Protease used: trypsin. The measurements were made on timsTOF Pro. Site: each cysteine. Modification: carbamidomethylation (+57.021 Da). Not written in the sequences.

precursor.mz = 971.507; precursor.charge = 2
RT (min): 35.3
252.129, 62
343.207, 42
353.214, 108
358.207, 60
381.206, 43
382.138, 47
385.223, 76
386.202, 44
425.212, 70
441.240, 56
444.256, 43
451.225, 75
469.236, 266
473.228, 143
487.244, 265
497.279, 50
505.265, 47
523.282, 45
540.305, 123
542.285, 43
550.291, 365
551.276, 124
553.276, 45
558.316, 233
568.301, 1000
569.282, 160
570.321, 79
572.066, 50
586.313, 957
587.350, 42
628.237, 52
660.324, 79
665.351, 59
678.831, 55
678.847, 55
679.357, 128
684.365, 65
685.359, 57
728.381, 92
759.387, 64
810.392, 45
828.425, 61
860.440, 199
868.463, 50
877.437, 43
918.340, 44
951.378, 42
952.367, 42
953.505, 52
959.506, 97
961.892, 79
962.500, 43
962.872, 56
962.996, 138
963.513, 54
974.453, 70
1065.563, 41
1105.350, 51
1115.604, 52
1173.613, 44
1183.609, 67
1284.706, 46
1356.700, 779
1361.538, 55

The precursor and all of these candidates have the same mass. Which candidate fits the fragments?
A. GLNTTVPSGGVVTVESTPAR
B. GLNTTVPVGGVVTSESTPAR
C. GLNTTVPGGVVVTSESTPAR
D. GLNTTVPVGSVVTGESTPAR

A
Matched b and y ions: 15 for A, 9 for B, 9 for C and 9 for D.

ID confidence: 99%
Labelled peaks: 343.207 y3 | 444.256 y4 | 660.324 y6 | 759.387 y7 | 860.440 y8 | 959.506 y9 | 1115.604 y11 | 558.316 y11 2+ | 1356.700 y14 | 678.847 y14 2+ | 728.381 y15 2+ | 386.202 b4 | 487.244 b5 | 586.313 b6 | 1183.609 b13 | 877.437 y18-H2O 2+ | 469.236 b5-H2O | 568.301 b6-H2O | 569.282 b6-NH3 | 665.351 b7-H2O | 810.392 b9-NH3 | 1065.563 b12-NH3 | 358.207 a4 | 962.500 precursor-H2O 2+ | 962.996 precursor-NH3 2+